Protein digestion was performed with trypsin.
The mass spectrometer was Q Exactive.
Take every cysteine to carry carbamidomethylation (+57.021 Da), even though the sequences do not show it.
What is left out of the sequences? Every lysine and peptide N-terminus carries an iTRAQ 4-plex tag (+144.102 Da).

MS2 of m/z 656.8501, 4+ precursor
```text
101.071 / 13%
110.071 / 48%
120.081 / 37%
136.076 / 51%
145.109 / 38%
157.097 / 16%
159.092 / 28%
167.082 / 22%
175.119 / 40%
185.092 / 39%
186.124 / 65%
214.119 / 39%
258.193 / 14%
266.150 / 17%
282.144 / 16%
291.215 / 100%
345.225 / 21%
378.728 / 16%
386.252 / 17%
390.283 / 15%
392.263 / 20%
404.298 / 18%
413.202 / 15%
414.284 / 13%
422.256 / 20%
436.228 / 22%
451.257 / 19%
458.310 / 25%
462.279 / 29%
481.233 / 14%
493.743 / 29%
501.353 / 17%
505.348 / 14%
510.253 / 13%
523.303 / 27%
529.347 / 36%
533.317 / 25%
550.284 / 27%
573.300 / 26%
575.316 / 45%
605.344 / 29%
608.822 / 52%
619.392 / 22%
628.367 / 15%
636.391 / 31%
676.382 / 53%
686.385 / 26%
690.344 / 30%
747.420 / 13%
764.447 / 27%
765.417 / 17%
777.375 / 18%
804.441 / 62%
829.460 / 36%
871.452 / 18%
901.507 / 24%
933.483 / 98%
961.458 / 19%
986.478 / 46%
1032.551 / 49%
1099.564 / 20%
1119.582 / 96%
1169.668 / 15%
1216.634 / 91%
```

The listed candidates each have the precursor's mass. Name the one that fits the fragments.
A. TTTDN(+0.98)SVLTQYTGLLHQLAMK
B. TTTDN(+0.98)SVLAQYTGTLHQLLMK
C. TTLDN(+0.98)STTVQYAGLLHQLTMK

Answer C: TTLDN(+0.98)STTVQYAGLLHQLTMK. Compare the matched b and y ions: 3 for A, 2 for B and 11 for C.

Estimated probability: 0.99
Fragment annotation:
y1	291.215
immonium Y	136.076
immonium H	110.071
b4	575.316
intact tag	145.109
y4	636.391
b5	690.344
y3	523.303
y5	764.447
y6	901.507
y2	422.256
y6^2+	451.257
b8-H2O	961.458
b6	777.375
y12-NH3^2+	765.417
y10^2+	628.367
immonium Q	101.071
y5-NH3	747.420